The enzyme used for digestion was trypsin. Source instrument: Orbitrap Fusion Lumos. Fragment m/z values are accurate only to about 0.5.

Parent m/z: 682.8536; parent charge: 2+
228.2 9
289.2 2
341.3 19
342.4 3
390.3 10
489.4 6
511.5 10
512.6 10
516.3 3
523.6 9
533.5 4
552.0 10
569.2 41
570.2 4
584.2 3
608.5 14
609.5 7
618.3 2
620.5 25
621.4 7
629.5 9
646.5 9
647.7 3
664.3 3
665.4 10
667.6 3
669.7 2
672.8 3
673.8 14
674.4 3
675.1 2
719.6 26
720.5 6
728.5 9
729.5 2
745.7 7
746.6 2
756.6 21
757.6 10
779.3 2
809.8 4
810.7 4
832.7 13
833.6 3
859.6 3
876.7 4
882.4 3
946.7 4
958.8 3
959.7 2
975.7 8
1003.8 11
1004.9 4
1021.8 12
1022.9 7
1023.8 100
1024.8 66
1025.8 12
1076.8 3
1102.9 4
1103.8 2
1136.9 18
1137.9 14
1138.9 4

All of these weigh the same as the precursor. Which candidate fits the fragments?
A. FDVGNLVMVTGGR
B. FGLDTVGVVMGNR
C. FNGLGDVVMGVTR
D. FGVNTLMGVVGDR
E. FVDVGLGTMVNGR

Best fit: A

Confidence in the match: almost certain, 99%
Labelled peaks: y3 at 289.2 | y4 at 390.3 | y5 at 489.4 | y6 at 620.5 | y7 at 719.6 | y8 at 832.7 | y9 at 946.7 | y10 at 1003.8 | y11 at 1102.9 | y11++ at 552.0 | b5 at 533.5 | b6 at 646.5 | b7 at 745.7 | b8 at 876.7 | b9 at 975.7 | b10 at 1076.8 | b5-NH3 at 516.3 | b6-NH3 at 629.5 | b7-NH3 at 728.5 | b8-NH3 at 859.6 | b9-NH3 at 958.8 | y6 isotope at 621.4 | b6 isotope at 647.7 | y7 isotope at 720.5 | b7-NH3 isotope at 729.5 | b7 isotope at 746.6 | y8 isotope at 833.6 | b9-NH3 isotope at 959.7 | y10 isotope at 1004.9 | y11 isotope at 1103.8